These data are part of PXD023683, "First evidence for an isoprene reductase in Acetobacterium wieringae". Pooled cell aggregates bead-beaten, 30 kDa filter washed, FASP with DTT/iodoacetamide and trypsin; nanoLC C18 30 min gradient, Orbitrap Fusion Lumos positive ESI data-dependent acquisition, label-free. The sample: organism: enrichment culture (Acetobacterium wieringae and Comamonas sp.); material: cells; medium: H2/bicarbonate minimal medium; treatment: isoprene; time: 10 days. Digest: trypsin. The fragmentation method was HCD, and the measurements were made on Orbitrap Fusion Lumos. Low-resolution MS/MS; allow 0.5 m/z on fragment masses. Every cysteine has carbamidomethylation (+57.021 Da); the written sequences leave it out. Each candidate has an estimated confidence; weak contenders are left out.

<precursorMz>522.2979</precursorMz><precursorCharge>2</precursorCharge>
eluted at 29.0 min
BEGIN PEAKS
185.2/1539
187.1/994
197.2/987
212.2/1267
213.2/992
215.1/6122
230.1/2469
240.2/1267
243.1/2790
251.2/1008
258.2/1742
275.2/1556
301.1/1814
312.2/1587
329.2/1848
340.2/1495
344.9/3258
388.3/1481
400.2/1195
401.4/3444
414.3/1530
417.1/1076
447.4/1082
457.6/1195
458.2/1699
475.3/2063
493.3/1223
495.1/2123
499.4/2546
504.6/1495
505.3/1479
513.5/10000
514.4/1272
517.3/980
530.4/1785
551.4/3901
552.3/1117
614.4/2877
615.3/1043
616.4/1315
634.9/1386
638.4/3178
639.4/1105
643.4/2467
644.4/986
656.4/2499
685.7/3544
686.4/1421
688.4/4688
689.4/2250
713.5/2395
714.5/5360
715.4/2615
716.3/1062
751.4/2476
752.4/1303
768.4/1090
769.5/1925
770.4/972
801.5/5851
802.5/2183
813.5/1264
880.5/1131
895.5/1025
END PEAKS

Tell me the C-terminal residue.
It is lysine (K).

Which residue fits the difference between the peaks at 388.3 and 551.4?
It works out to 163.1, which fits tyrosine (Y) (residue mass 163.1).

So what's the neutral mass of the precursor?
1042.581 Da, from (m/z − 1.00728) × 2.

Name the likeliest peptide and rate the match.
EILHYLQK - 0.99

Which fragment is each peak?
215.1 [a2+] | 243.1 [b2+] | 258.2 [y2-NH3+] | 275.2 [y2+] | 344.9 [y5++] | 388.3 [y3+] | 401.4 [y6++] | 475.3 [b4-H2O+] | 493.3 [b4+] | 513.5 [prec-H2O++] | 551.4 [y4+] | 552.3 [y4+ isotope] | 638.4 [b5-H2O+] | 639.4 [b5-H2O+ isotope] | 656.4 [b5+] | 688.4 [y5+] | 689.4 [y5+ isotope] | 769.5 [b6+] | 770.4 [b6+ isotope] | 801.5 [y6+] | 802.5 [y6+ isotope] | 880.5 [b7-NH3+]

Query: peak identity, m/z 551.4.
m/z: 551.4 | Ion: y4+ | Description: the last 4 residues (YLQK), charge 1+

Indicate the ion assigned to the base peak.
The ion prec-H2O++ gives the peak at m/z 513.5; it corresponds to the whole peptide after loss of water.

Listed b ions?
b2, b4, b5 and b6.

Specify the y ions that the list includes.
y2, y3, y4, y5 and y6.